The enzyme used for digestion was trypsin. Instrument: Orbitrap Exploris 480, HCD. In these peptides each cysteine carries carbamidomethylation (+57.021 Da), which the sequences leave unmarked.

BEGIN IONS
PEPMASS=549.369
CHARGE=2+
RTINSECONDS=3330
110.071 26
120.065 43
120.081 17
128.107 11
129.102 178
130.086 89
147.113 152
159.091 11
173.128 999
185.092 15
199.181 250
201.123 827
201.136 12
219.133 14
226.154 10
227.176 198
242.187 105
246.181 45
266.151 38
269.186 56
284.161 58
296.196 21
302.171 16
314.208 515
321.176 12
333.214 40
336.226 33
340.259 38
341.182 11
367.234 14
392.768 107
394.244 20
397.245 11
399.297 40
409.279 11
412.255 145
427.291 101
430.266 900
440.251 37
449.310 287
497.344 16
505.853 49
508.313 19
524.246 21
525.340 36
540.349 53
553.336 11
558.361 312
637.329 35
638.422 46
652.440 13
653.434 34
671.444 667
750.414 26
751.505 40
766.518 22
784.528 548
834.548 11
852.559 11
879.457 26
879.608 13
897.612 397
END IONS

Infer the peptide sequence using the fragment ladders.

The 2+ precursor ion, m/z 549.369, has neutral mass 1096.723 Da.

Here is the y series, read from the C-terminus and starting from water plus a proton (19.018):
y1 147.113: +128.095 = K
y2 246.181: +99.068 = V
y3 333.214: +87.033 = S
y4 430.266: +97.052 = P
y5 558.361: +128.095 = K
y6 671.444: +113.083 = L/I
y7 784.528: +113.084 = L/I
y8 897.612: +113.084 = L/I
Going from the last y ion to the whole peptide (MH+): 200.12 = a gap, perhaps L/I + S, or T + V

Reading from the N-terminal end, the b series starts at a proton (1.007):
b2 201.123: +200.116 = a gap, perhaps L/I + S, or T + V
b3 314.208: +113.085 = L/I
b4 427.291: +113.083 = L/I
b? 852.559: +425.268 = a gap (residues unknown)
Remaining mass between the last b ion and MH+ - H2O: 227.16 = a gap, perhaps K + V

Result: [gap 200.116]LLLKPSVK, incomplete where a mass is shown. Each L may be isoleucine.

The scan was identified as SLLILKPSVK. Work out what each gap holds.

200.116 Da is SL, whose residues add up to 200.116.
Calculated mass 1096.722 Da; observed 1096.723 Da.

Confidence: 99%
Annotated peaks:
129.102  y1-H2O
130.086  y1-NH3
147.113  y1
173.128  a2
185.092  internal PS
199.181  internal LL-CO
201.123  b2
226.154  internal KP
227.176  internal LL
242.187  internal LK
246.181  y2
266.151  internal PSV-H2O
284.161  internal PSV
296.196  b3-H2O
314.208  b3
333.214  y3
336.226  y6++
340.259  internal LLI
392.768  y7++
399.297  a4
409.279  b4-H2O
412.255  y4-H2O
427.291  b4
430.266  y4
449.310  y8++
505.853  y9++
540.349  y5-H2O
558.361  y5
653.434  y6-H2O
671.444  y6
766.518  y7-H2O
784.528  y7
834.548  b8-H2O
852.559  b8
879.608  y8-H2O
897.612  y8